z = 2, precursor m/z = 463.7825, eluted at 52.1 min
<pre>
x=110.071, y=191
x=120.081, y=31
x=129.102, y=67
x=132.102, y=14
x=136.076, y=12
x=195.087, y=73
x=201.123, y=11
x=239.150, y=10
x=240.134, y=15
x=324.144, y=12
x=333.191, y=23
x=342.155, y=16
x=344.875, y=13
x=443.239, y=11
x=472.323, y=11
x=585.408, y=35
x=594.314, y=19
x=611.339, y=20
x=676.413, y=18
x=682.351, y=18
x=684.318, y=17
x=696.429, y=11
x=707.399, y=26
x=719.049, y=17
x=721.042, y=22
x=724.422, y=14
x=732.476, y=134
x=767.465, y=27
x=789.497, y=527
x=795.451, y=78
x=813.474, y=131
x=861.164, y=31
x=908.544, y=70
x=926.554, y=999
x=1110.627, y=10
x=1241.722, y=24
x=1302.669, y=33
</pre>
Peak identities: y1 +L 132.102, y4 +RLA 472.323, y5 +L 585.408, y6 +F 732.476, y7 +G 789.497, b2 +HG 195.087, b3 +F 342.155, b5 +LR 611.339, b6 +L 724.422, b3-H2O 324.144, b5-NH3 594.314, b6-NH3 707.399, a6 696.429, p 926.554, immonium H 110.071, immonium F 120.081
ID: HGFLRLAL, probability 0.99
Precursor mass error: +0.7 ppm | Matched intensity: 76% | Cleavages seen: 7 of 7 | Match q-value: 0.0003 | Protein match: Laminin subunit alpha-5 (LAMA5, O15230) | Position in protein: 3130-3137 | Species: Homo sapiens

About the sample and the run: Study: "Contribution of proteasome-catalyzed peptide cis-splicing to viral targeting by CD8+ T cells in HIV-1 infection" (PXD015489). Sample species: Homo sapiens. The study asks whether proteasome-catalyzed peptide cis-splicing generates HLA class I-bound HIV-1 epitopes on infected cells. HLA-I peptides were immunoprecipitated from HIV-1-infected and uninfected human cell lines (C8166 T cells and CD4.221 single HLA allele transfectants) and sequenced de novo by LC-MS/MS to find spliced viral peptides. The sample: strain: C8166; material: T cell line cells; treatment: uninfected; extract: HLA class I-bound peptides (W6/32 immunoprecipitation). No protease was used to prepare these peptides. Recorded on Orbitrap Fusion Lumos.